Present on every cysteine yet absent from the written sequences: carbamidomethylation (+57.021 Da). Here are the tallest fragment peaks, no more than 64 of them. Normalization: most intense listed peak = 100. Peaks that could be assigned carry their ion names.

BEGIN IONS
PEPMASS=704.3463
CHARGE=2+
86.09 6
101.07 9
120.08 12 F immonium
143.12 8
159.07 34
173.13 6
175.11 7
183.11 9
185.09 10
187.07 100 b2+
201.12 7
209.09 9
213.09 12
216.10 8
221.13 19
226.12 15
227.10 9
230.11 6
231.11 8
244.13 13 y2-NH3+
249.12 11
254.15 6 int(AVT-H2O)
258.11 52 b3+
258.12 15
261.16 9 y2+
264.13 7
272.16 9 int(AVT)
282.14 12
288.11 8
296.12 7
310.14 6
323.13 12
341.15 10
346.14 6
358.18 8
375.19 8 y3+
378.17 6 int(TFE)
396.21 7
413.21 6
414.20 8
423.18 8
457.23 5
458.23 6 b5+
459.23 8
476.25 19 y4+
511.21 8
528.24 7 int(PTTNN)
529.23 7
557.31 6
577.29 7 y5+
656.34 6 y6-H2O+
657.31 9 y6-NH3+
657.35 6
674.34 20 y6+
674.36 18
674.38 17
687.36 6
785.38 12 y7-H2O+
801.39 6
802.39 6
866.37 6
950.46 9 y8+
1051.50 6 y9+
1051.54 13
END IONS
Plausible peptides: {"DAAVTFEPTTNNK": "secure"}
PTMs: none | Formula: C60H94N16O23 | Precursor mass error: +7.3 ppm | Matched intensity: 43% | Backbone bonds with an ion: 9 of 12 | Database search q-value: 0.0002

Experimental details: The origin of the sample is Klebsiella pneumoniae. Recorded for this sample: extract: phosphopeptide enrichment. Cleaved with trypsin. Measured on TripleTOF 5600.